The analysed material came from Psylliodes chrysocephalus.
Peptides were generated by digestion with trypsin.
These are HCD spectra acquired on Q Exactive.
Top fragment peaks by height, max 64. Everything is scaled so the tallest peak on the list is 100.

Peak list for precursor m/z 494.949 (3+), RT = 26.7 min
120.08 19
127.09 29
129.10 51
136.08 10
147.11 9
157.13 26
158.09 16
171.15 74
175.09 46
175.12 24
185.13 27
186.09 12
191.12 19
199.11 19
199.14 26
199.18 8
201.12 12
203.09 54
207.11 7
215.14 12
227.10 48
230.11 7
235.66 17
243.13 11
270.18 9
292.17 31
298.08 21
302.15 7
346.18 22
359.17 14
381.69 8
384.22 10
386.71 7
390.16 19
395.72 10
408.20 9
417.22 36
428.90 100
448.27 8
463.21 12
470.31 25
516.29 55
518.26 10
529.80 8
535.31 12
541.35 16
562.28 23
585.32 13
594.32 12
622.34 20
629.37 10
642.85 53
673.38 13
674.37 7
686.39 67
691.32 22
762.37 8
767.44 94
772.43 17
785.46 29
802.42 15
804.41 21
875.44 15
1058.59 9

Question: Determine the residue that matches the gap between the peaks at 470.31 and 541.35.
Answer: The residue matching the gap of 71.04 is alanine (A), residue mass 71.04.

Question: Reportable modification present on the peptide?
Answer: No modifications to list.

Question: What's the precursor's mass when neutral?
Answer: Evaluating 3 × (m/z − 1.00728) gives 1481.825 Da.

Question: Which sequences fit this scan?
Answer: VVPEYKPEAPVVR (99%)

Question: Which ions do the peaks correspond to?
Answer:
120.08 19 n/a
127.09 29 n/a
129.10 51 n/a
136.08 10 imm(Y)
147.11 9 n/a
157.13 26 n/a
158.09 16 y1-17
171.15 74 a2
175.09 46 n/a
175.12 24 y1
185.13 27 n/a
186.09 12 n/a
191.12 19 n/a
199.11 19 n/a
199.14 26 b2
199.18 8 n/a
201.12 12 n/a
203.09 54 n/a
207.11 7 n/a
215.14 12 n/a
227.10 48 n/a
230.11 7 n/a
235.66 17 y4^2
243.13 11 n/a
270.18 9 n/a
292.17 31 n/a
298.08 21 n/a
302.15 7 n/a
346.18 22 n/a
359.17 14 n/a
381.69 8 n/a
384.22 10 y7^2
386.71 7 n/a
390.16 19 int. PEY
395.72 10 n/a
408.20 9 n/a
417.22 36 n/a
428.90 100 y11^3
448.27 8 y8^2
463.21 12 n/a
470.31 25 y4
516.29 55 n/a
518.26 10 int. PEYK
529.80 8 y9^2
535.31 12 n/a
541.35 16 y5
562.28 23 n/a
585.32 13 y10-18^2
594.32 12 y10^2
622.34 20 n/a
629.37 10 n/a
642.85 53 y11^2
673.38 13 n/a
674.37 7 n/a
686.39 67 n/a
691.32 22 n/a
762.37 8 n/a
767.44 94 y7
772.43 17 n/a
785.46 29 n/a
802.42 15 n/a
804.41 21 n/a
875.44 15 n/a
1058.59 9 y9
Likely interfering peptide: AMVGIVAGGGR, 2+, precursor 494.27. Ions: 203.09 = b2, 302.15 = b3, 346.18 = y4, 359.17 = b4, 417.22 = y5, 516.29 = y6, 686.39 = y8, 785.46 = y9